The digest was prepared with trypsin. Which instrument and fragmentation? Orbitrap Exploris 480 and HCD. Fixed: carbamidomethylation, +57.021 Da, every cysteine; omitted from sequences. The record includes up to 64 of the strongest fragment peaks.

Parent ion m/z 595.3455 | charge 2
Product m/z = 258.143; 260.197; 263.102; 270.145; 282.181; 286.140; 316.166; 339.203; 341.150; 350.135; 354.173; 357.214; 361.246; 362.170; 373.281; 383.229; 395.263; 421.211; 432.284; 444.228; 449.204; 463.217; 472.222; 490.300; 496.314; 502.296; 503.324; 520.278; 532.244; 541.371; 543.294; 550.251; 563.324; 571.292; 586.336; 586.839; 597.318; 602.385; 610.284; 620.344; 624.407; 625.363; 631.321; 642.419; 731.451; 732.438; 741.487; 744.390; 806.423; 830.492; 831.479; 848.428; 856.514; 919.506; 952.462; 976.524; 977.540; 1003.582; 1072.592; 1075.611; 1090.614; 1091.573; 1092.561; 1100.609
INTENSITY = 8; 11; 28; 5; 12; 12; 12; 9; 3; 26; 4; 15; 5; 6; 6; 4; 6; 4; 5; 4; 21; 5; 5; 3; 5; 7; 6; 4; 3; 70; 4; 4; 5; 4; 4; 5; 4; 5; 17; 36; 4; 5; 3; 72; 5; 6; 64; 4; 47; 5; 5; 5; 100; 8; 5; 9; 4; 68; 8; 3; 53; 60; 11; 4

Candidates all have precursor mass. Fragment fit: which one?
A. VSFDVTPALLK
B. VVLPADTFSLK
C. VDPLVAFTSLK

The peptide is VSFDVTPALLK (A). Matching b and y ions: 10 for A, 2 for B and 3 for C.

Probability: 0.99
What each peak is: 260.197 = y2, 263.102 = int(FD), 282.181 = int(PAL), 316.166 = b3-H2O, 350.135 = int(SFD), 362.170 = int(FDV), 373.281 = y3, 383.229 = int(TPAL), 395.263 = int(PALL), 421.211 = a4, 449.204 = b4, 463.217 = int(FDVT), 502.296 = y9^2+, 541.371 = y5, 586.336 = parent-H2O^2+, 586.839 = parent-H2O^2+ 13C, 624.407 = y6-H2O, 642.419 = y6, 741.487 = y7, 856.514 = y8, 1003.582 = y9, 1090.614 = y10
Further peaks fit a co-eluting peptide: TPAPDQPPFVEVGSIVK, charge 3, m/z 594.32; its peaks: 270.145 = b3, 602.385 = y6, 610.284 = b6, 830.492 = y8